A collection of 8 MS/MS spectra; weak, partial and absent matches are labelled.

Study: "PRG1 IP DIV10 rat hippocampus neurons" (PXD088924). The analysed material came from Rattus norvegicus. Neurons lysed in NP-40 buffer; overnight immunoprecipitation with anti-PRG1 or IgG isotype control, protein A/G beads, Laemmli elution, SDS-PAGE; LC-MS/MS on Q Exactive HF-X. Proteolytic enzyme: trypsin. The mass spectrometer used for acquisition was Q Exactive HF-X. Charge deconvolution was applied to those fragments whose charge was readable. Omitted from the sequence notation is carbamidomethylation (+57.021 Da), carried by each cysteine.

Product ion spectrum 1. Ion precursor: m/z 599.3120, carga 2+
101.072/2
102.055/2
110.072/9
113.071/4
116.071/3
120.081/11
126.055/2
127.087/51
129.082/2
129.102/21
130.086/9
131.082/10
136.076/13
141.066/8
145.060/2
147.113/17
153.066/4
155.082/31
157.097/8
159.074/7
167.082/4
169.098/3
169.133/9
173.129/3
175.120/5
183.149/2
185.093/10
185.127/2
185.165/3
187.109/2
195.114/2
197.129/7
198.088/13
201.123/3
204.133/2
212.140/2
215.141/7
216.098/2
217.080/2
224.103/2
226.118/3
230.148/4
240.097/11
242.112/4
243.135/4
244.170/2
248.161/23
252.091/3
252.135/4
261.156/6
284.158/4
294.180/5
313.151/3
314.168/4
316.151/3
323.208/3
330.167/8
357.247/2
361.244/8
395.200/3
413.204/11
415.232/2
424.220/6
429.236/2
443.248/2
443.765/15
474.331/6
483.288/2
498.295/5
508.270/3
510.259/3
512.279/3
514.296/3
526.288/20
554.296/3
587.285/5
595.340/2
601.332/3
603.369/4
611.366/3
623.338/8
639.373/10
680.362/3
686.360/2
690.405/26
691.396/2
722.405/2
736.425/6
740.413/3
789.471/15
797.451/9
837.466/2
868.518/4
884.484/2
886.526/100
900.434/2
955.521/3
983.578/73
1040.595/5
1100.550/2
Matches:
  PSIDVVYYNK, probability 90%
Mods: none | Precursor mass error: +1.4 ppm | Bond coverage: 9 of 9 | Source protein: Sideroflexin-3 (Sfxn3, Q9JHY2) | Protein's organism: Rattus norvegicus | Measured neutral mass: 1196.609 Da
Explained peaks:
y1: 147.113
y2: 261.156
y3: 424.220
y4: 587.285
y5: 686.360
y7: 900.434
y9: 1100.550
b2: 185.093
b4: 413.204
b5: 512.279
y1-H2O: 129.102
y1-NH3: 130.086
b2-H2O: 167.082
b4-H2O: 395.200
a2: 157.097
imm(Y): 136.076

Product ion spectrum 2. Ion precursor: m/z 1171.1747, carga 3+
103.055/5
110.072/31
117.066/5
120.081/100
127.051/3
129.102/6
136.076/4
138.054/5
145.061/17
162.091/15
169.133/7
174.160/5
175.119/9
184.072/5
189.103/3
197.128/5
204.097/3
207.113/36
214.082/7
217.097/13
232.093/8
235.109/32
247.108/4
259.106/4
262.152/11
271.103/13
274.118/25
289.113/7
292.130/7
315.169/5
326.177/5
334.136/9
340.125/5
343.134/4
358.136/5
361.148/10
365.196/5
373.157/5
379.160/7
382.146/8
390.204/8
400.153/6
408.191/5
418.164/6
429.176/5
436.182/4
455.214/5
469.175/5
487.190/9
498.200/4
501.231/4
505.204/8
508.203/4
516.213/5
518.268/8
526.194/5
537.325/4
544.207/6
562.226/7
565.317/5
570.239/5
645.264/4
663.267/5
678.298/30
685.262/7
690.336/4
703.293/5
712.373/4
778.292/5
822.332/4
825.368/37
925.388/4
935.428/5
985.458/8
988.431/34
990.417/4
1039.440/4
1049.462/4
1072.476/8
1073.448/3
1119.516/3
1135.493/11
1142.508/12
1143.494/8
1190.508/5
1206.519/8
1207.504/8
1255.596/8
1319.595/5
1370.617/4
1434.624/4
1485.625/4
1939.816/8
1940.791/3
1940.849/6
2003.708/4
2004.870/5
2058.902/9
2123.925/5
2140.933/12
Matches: unknown
Measured neutral mass: 3510.502 Da

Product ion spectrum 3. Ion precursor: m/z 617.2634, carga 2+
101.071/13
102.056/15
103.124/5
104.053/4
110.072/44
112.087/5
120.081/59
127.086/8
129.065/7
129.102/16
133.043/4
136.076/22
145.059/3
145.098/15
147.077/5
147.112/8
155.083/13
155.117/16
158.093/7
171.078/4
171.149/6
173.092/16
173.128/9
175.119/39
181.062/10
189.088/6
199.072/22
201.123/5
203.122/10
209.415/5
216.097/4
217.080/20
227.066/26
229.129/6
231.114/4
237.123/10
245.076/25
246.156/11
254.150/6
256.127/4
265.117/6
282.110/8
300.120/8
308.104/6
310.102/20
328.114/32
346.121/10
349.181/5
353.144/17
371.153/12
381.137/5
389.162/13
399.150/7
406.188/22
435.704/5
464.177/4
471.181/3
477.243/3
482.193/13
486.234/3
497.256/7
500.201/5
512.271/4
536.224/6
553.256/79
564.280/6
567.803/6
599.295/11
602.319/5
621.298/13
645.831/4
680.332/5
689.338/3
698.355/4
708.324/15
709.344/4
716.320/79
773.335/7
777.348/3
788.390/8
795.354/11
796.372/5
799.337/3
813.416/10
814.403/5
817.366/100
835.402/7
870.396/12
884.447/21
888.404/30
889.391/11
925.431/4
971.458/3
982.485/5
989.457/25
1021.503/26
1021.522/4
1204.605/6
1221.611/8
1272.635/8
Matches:
  EDTATYFCAR, probability 99%
Mods: only the fixed ones | Precursor mass error: -0.8 ppm | Bond coverage: 8 of 9 | Measured neutral mass: 1232.512 Da | Cleavage: one end was not made by the enzyme
Explained peaks:
y1: 175.119
y2: 246.156
y3: 406.188
y4: 553.256
y5: 716.320
y6: 817.366
y7: 888.404
y8: 989.457
b2: 245.076
b3: 346.121
y1-NH3: 158.093
y2-NH3: 229.129
y3-NH3: 389.162
y4-NH3: 536.224
y7-H2O: 870.396
y7-H2O++: 435.704
b2-H2O: 227.066
b3-H2O: 328.114
b4-H2O: 399.150
b5-H2O: 500.201
a1: 102.056
a2: 217.080
internal TA-CO: 145.098
internal TA-H2O: 155.083
internal TA: 173.092
internal TY-CO: 237.123
internal TY: 265.117
internal FC: 308.104
imm(R-NH3): 112.087
imm(F): 120.081
imm(C(cam)): 133.043
imm(Y): 136.076

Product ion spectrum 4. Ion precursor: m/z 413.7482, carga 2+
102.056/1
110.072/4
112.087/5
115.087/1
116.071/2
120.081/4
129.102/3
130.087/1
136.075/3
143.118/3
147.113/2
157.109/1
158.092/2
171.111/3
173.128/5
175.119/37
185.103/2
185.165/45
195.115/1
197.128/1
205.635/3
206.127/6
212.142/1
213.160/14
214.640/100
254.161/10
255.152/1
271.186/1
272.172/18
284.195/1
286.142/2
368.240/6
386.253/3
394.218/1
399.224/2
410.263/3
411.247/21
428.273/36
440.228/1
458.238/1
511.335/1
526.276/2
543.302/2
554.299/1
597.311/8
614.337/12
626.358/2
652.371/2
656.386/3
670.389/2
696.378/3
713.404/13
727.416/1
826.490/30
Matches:
  LVADPRR, probability 99%
Mods: none | Precursor mass error: -0.3 ppm | Bond coverage: 5 of 6 | Measured neutral mass: 825.482 Da | Cleavage: one end was not made by the enzyme
Explained peaks:
y1: 175.119
y3: 428.273
y4: 543.302
y5: 614.337
y6: 713.404
b2: 213.160
b3: 284.195
b4: 399.224
y1-H2O: 157.109
y1-NH3: 158.092
y3-H2O: 410.263
y3-NH3: 411.247
y4-NH3: 526.276
y5-NH3: 597.311
y6-NH3: 696.378
a2: 185.165
precursor: 826.490
internal PR: 254.161
internal VAD: 286.142
internal ADPR: 440.228
imm(R-NH3): 112.087

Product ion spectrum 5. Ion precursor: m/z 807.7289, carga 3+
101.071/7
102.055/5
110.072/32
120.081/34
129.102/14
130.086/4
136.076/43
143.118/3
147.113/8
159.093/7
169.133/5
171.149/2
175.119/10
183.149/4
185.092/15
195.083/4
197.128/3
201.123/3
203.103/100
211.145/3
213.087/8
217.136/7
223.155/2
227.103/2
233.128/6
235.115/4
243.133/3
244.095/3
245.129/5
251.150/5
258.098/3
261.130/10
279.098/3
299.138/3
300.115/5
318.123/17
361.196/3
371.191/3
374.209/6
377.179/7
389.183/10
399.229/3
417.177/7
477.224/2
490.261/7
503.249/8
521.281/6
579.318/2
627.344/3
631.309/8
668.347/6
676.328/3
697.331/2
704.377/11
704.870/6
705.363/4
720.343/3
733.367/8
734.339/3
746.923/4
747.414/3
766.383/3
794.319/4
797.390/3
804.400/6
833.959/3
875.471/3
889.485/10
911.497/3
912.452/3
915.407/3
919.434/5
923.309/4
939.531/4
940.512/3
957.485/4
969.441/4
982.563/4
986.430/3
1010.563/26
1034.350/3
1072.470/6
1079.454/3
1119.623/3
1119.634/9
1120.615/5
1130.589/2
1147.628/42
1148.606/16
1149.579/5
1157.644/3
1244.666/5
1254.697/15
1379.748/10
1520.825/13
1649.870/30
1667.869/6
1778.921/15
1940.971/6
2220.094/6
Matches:
  RIEVEQALAHPYLEQYYDPS, probability 99%
Mods: none | Precursor mass error: +0.0 ppm | Bond coverage: 11 of 19 | Source protein: Mitogen-activated protein kinase 1 (Mapk1, P63086) | Protein's organism: Rattus norvegicus | Measured neutral mass: 2420.165 Da | Cleavage: one end was not made by the enzyme
Explained peaks:
y2: 203.103
b3: 399.229
b5: 627.344
b8: 939.531
b9: 1010.563
b10: 1147.628
b11: 1244.666
b12++: 704.377
b13: 1520.825
b14: 1649.870
b16: 1940.971
y2-H2O: 185.092
y3-H2O: 300.115
b10-NH3: 1130.589
b19-H2O++: 1149.579
a9: 982.563
a10: 1119.623
internal DP: 213.087
internal IE: 243.133
internal YD: 279.098
internal LEQ: 371.191
internal PYL: 374.209
internal PYLE: 503.249
internal PYLEQ: 631.309
imm(Q): 101.071
imm(E): 102.055
imm(H): 110.072
imm(Y): 136.076

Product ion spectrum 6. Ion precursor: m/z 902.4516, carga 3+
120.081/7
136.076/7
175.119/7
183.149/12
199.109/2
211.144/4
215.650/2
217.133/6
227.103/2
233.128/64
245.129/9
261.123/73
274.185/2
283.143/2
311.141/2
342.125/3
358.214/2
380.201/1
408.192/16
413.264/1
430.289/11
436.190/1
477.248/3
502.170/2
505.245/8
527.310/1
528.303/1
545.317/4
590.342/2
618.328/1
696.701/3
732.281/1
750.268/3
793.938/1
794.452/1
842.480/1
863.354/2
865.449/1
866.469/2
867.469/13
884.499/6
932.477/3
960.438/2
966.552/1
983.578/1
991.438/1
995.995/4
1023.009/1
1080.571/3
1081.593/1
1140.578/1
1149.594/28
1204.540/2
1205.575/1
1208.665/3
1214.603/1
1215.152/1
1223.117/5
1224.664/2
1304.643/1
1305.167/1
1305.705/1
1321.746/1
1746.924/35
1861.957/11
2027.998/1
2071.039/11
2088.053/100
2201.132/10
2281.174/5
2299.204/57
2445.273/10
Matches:
  PYFPIPEDCTFIQNVPLEDRVR, probability 99%
Mods: only the fixed ones | Precursor mass error: +0.4 ppm | Bond coverage: 15 of 21 | Source protein: Heterogeneous nuclear ribonucleoprotein U (Hnrnpu, Q6IMY8) | Protein's organism: Rattus norvegicus | Measured neutral mass: 2704.333 Da
Explained peaks:
y1: 175.119
y2: 274.185
y3: 430.289
y3++: 215.650
y4: 545.317
y7: 884.499
y8: 983.578
y13++: 793.938
y14: 1746.924
y15: 1861.957
y16++: 995.995
y17: 2088.053
y18: 2201.132
y19++: 1149.594
y20++: 1223.117
y21++: 1304.643
b2: 261.123
b3: 408.192
b4: 505.245
b5: 618.328
y3-NH3: 413.264
y4-H2O: 527.310
y7-H2O: 866.469
y7-NH3: 867.469
y8-NH3: 966.552
y9-NH3: 1080.571
y11-NH3: 1321.746
y14-NH3++: 865.449
y19-H2O++: 1140.578
y20-NH3++: 1214.603
a2: 233.128
a3: 380.201
a4: 477.248
internal PI-CO: 183.149
internal PE-CO: 199.109
internal PI: 211.144
internal FP-CO: 217.133
internal PE: 227.103
internal FP: 245.129
internal YF-CO: 283.143
internal YF: 311.141
internal FPI: 358.214
imm(F): 120.081
imm(Y): 136.076

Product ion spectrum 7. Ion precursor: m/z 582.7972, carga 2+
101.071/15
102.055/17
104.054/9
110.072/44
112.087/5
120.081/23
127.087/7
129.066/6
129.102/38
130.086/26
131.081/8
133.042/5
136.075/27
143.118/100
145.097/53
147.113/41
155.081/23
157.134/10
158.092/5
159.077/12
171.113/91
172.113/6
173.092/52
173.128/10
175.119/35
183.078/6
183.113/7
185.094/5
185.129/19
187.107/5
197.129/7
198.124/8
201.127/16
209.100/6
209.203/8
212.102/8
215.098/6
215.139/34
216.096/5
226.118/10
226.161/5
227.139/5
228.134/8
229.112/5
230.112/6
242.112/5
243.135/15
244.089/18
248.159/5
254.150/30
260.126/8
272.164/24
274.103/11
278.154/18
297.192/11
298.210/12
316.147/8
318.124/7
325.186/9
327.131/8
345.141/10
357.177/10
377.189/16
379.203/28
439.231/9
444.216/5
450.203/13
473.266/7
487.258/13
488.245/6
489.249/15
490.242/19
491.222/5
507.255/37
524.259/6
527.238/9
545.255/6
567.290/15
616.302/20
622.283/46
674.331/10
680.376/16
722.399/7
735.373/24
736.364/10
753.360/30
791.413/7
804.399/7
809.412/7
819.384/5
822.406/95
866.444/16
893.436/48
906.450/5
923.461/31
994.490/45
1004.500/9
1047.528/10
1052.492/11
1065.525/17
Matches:
  VATASLDQTMK, probability 99%
Mods: none | Precursor mass error: -5.0 ppm | Bond coverage: 10 of 10 | Source protein: WD repeat-containing protein 18 (Wdr18, Q499N3) | Protein's organism: Rattus norvegicus | Measured neutral mass: 1163.580 Da
Explained peaks:
y1: 147.113
y2: 278.154
y3: 379.203
y4: 507.255
y5: 622.283
y6: 735.373
y7: 822.406
y8: 893.436
y9: 994.490
y10: 1065.525
b2: 171.113
b3: 272.164
y1-H2O: 129.102
y1-NH3: 130.086
y4-H2O: 489.249
y4-NH3: 490.242
y7-H2O: 804.399
y10-H2O: 1047.528
y10-H2O++: 524.259
b3-H2O: 254.150
b4-H2O: 325.186
a2: 143.118
internal AS-CO: 131.081
internal AT-CO: 145.097
internal AT-H2O: 155.081
internal AS: 159.077
internal AT: 173.092
internal QT-H2O: 212.102
internal QT: 230.112
internal TAS-H2O: 242.112
internal TAS: 260.126
internal DQT-H2O: 327.131
internal DQT: 345.141
internal LDQ: 357.177
imm(Q): 101.071
imm(M): 104.054

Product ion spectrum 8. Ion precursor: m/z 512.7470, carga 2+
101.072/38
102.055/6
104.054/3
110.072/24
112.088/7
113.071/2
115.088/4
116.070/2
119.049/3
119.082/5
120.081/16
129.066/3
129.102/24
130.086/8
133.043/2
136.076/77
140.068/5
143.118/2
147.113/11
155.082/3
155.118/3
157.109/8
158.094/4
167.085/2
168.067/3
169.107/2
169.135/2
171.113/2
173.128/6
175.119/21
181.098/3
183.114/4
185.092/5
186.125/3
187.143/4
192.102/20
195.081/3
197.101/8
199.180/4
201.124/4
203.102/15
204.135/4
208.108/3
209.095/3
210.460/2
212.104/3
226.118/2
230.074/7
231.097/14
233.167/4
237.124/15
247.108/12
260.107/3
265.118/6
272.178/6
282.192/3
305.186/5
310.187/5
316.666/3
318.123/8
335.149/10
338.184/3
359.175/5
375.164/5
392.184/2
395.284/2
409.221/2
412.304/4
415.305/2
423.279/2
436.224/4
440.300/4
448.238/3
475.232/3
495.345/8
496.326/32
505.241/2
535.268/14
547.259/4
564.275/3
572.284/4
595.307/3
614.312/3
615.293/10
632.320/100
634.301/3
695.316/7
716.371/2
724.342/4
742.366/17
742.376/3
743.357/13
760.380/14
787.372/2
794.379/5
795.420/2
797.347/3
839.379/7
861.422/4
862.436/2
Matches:
  YTQPSICR, probability 99%
Mods: only the fixed ones | Precursor mass error: -1.3 ppm | Bond coverage: 7 of 7 | Source protein: DNA replication licensing factor MCM6 (Mcm6, A0ABK0L4H1) | Protein's organism: Rattus norvegicus | Measured neutral mass: 1023.479 Da
Explained peaks:
y1: 175.119
y2: 335.149
y3: 448.238
y4: 535.268
y5: 632.320
y5++: 316.666
y6: 760.380
y7: 861.422
b2: 265.118
y1-H2O: 157.109
y1-NH3: 158.094
y2-NH3: 318.123
y5-H2O: 614.312
y5-NH3: 615.293
y6-H2O: 742.366
y6-NH3: 743.357
b2-H2O: 247.108
b3-H2O: 375.164
a2: 237.124
internal SI-CO: 173.128
internal SI-H2O: 183.114
internal PS: 185.092
internal SI: 201.124
internal QP: 226.118
imm(Q): 101.072
imm(R-NH3): 112.088
imm(C(cam)): 133.043
imm(Y): 136.076